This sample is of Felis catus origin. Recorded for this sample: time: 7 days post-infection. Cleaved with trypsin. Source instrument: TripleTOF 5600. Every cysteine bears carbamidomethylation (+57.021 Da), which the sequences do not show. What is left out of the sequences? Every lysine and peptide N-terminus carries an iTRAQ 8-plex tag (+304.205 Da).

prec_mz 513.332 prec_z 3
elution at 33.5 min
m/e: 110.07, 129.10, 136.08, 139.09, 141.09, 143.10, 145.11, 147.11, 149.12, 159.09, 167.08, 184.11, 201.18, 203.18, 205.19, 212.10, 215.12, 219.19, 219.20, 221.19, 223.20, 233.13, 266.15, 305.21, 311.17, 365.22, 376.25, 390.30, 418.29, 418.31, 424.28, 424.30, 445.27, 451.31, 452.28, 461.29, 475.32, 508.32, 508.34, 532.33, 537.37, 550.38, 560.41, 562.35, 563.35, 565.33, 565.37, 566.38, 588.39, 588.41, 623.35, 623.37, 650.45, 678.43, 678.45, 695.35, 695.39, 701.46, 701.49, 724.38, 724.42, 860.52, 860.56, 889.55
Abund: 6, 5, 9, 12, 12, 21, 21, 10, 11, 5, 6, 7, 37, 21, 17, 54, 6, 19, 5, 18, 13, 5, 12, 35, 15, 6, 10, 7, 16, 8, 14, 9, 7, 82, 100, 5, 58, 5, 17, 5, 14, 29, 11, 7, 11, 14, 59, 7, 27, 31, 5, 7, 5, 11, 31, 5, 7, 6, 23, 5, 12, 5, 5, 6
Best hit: VAIIITDGK
Reliability: 95%
Modified residues: only the fixed ones
Protein match: Collagen type XII alpha 1 chain (COL12A1, A0ABI7XGY5)
Position in protein: 244-252
Protein's organism: Felis catus
Assignments:
m/z 451.31: y1
m/z 475.32: b2
m/z 588.41: b3
m/z 701.49: b4
m/z 508.34: y2
m/z 724.42: y4
m/z 560.41: a3
m/z 623.37: y3
m/z 532.33: y7++